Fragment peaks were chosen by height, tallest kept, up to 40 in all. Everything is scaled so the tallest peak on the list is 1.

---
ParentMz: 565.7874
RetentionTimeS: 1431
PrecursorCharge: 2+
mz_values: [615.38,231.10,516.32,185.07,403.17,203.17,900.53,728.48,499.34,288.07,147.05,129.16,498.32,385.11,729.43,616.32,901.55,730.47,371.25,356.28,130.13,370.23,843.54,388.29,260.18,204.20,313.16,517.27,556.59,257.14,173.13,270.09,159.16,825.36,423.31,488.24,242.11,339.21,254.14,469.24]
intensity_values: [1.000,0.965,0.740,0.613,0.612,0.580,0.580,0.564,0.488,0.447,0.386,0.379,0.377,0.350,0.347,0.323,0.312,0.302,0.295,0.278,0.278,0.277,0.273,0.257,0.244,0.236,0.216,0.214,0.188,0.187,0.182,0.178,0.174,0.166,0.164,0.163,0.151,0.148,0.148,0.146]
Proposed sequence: DDGDLVQQLK [0.99]
PTMs: none
Theoretical neutral mass: 1129.5615 Da
Error: -1.1 ppm
Bond coverage: 8 of 9
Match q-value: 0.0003
Protein: Retinoic acid early-inducible protein 1-epsilon (Raet1e, Q9CZQ6)
Residues: 173-182
Taxon: Mus musculus
Residues the ladder does not order: none
What each peak is:
| m/z | ion |
|---|---|
| 147.05 | y1 |
| 260.18 | y2 |
| 388.29 | y3 |
| 516.32 | y4 |
| 615.38 | y5 |
| 728.48 | y6 |
| 843.54 | y7 |
| 900.53 | y8 |
| 231.10 | b2 |
| 288.07 | b3 |
| 403.17 | b4 |
| 129.16 | y1-H2O |
| 242.11 | y2-H2O |
| 370.23 | y3-H2O |
| 371.25 | y3-NH3 |
| 498.32 | y4-H2O |
| 270.09 | b3-H2O |
| 385.11 | b4-H2O |
| 203.17 | a2 |
| 488.24 | a5 |
| 499.34 | y4-NH3 or y9-H2O++ |
| 517.27 | y4 isotope |
| 616.32 | y5 isotope |
| 729.43 | y6 isotope |
| 901.55 | y8 isotope |

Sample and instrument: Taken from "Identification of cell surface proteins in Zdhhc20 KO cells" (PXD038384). Sample species: Mus musculus. Sample details: material: pancreatic cancer cells; genotype: wild type (parental); extract: cell surface biotinylation enrichment. The proteins had been digested by trypsin. Setup: Orbitrap Fusion Lumos, HCD. MS2 resolution: low (0.5 m/z tolerance).